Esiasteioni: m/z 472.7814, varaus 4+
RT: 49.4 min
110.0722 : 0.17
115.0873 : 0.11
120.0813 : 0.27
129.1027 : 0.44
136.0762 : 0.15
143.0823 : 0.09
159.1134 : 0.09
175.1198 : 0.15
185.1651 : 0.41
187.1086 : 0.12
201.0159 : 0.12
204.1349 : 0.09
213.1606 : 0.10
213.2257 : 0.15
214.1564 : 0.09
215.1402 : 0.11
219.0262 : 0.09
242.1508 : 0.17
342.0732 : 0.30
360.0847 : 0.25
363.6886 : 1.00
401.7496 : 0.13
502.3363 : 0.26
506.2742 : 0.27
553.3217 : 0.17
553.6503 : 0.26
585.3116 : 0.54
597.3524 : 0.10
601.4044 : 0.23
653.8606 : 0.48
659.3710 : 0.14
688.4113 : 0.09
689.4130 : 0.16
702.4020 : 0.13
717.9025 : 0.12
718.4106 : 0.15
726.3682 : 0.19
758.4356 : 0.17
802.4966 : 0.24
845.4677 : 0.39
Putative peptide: VLQLKPINDEHVTIIR, probability 90%
Chemical formula: C85H146N24O24
Backbone bonds with an ion: 6 of 15
Taxon: Danio rerio
Observed mass: 1887.096 Da
Peak identities: H immonium = 110.0722, y(1) = 175.1198, a(2) = 185.1651, b(2) = 213.1606, y(4) = 502.3363, y(5) = 601.4044, y(11) 2+ = 653.8606, y(12) 2+ = 717.9025, y(12) 2+ isotope = 718.4106

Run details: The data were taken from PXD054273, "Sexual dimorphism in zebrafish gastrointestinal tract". Sample source (organism): Danio rerio. Label-free proteomics of the zebrafish gastrointestinal tract to identify proteins underlying sexual dimorphism in digestion, absorption and drug metabolism. Sample conditions: material: gastrointestinal tract. The peptides come from proteins digested with trypsin. Instrument: Q Exactive HF, HCD.